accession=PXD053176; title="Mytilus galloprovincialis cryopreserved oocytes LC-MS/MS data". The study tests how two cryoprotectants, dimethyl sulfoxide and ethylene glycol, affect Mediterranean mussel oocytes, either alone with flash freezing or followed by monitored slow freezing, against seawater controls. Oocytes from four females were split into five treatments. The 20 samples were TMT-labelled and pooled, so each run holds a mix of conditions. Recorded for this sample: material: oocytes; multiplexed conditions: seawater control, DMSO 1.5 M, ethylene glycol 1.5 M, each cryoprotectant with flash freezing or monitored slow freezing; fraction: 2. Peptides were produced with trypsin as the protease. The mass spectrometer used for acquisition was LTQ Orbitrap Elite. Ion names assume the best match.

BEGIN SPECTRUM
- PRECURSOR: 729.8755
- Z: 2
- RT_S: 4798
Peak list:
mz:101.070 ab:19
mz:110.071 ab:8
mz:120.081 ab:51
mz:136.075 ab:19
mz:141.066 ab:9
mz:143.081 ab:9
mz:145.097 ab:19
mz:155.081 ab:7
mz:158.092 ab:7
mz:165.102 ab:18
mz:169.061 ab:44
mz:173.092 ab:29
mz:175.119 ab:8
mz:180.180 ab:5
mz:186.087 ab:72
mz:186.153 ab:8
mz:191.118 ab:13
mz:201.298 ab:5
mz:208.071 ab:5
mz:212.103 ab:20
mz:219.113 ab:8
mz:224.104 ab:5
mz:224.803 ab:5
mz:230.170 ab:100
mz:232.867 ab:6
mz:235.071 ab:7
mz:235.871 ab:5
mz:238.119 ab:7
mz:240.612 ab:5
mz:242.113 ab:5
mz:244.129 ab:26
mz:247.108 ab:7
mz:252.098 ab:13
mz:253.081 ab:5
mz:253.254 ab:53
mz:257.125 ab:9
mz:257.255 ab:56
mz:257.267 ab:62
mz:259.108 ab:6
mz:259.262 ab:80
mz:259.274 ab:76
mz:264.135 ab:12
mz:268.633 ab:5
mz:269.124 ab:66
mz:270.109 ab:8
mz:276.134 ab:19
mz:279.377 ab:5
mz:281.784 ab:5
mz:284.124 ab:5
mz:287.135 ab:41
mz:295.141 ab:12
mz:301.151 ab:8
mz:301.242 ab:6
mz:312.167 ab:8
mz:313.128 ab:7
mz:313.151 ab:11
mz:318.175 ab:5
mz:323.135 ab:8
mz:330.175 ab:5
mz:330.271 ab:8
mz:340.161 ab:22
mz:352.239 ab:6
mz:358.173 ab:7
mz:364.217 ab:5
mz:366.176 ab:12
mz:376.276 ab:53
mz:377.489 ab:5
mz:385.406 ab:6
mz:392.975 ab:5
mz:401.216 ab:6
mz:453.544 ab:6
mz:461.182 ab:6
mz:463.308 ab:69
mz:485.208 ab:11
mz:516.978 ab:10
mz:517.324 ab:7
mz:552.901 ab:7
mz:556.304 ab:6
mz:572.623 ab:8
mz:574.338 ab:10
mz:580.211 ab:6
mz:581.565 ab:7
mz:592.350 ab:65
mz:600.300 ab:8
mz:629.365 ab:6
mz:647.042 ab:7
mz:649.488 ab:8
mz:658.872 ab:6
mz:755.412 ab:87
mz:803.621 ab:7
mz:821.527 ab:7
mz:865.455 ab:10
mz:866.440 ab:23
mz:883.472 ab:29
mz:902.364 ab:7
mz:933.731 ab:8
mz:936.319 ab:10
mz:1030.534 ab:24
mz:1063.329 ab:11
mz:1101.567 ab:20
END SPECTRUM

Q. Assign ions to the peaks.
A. {"y1": 376.276, "y2": 463.308, "y3": 592.350, "y4": 755.412, "y5": 883.472, "y6": 1030.534, "b2": 186.087, "b3": 287.135, "b4": 358.173, "y3-H2O": 574.338, "y5-H2O": 865.455, "y5-NH3": 866.440, "b2-NH3": 169.061, "b3-H2O": 269.124, "b3-NH3": 270.109, "b4-H2O": 340.161, "a2": 158.092, "a4": 330.175, "internal AA": 143.081, "internal TA-CO": 145.097, "internal TA-H2O": 155.081, "internal TA": 173.092, "internal AF-CO": 191.118, "internal AF": 219.113, "internal TAA": 244.129, "internal FQ": 276.134, "internal QTA": 301.151, "imm Q": 101.070, "imm F": 120.081, "imm Y": 136.075, "cleaved tag": 230.170}

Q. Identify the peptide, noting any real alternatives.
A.
#1 GQTAAFQYESK(tmt) (almost certain)

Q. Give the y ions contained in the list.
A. y1, y2, y3, y4, y5 and y6.

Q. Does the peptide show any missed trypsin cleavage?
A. Zero.

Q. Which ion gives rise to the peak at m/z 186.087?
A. At m/z 186.087: b2, corresponding to the first 2 residues (GQ), charge 1+.